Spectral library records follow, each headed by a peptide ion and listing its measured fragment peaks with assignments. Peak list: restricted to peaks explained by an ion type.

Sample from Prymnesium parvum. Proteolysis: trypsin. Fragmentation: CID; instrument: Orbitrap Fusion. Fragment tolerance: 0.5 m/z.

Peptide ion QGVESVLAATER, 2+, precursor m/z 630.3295
285.1 123 b3
397.2 49 b4-NH3
405.3 135 y3
476.3 268 y4
488.3 166 y9++
547.3 305 y5
572.3 50 a6
600.3 51 b6
621.3 999 parent-H2O++
660.4 347 y6
696.4 91 b7-NH3
759.4 88 y7
767.4 83 b8-NH3
784.4 130 b8
846.4 78 y8
975.5 103 y9
Estimated confidence: very strong